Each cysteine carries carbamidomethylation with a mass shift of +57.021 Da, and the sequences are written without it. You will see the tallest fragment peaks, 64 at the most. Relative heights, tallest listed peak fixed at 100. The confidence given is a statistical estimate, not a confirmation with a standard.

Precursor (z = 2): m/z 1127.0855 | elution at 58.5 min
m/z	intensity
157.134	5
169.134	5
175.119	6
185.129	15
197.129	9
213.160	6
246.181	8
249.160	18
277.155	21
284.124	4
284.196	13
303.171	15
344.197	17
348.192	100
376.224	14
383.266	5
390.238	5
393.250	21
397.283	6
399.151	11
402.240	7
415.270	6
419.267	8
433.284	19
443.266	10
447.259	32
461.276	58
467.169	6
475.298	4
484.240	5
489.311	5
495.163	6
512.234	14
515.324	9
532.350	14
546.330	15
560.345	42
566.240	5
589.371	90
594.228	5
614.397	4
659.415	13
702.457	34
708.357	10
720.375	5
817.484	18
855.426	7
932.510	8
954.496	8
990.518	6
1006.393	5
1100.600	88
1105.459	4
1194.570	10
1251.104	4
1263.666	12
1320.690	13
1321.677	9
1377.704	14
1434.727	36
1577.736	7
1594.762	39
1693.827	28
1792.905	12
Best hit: ALYIVVCGGGYPADDLPVFVK
Match confidence: 0.99
Other candidates: none in contention
Modifications: only the fixed ones
Formula: C106H161N23O29S
Monoisotopic mass: 2252.1551 Da
Share of listed intensity explained: 79%
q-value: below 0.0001
Protein match: Flavoprotein domain-containing protein (FRAAL5517, Q0REG0)
Position in protein: 7-27
Taxon: Frankia alni
Neutral mass: 2252.156 Da
Residues the ladder does not order: A1-L2, P12-A13, P17-V18, V20-K21
Peak labels: 246.181: y2+ | 393.250: y3+ | 589.371: y5+ | 702.457: y6+ | 817.484: y7+ | 932.510: y8+ | 1100.600: y10+ | 1263.666: y11+ | 1320.690: y12+ | 1377.704: y13+ | 1434.727: y14+ | 1594.762: y15+ | 1693.827: y16+ | 1792.905: y17+ | 185.129: b2+ | 348.192: b3+ | 461.276: b4+ | 560.345: b5+ | 659.415: b6+ | 990.518: b10+ | 376.224: y3-NH3+ | 1577.736: y15-NH3+ | 443.266: b4-H2O+ | 157.134: a2+ | 433.284: a4+ | 532.350: a5+ | 169.134: PV-CO internal | 197.129: PV internal | 213.160: IV internal | 249.160: LY-CO internal | 277.155: LY internal | 284.124: PAD internal | 344.197: PVF internal | 390.238: LYI internal | 399.151: PADD internal | 489.311: LYIV internal | 512.234: PADDL internal

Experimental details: Species of origin: Frankia alni ACN14a. Conditions of this sample: strain: ACN14a. Enzyme: trypsin. Instrument: Q Exactive.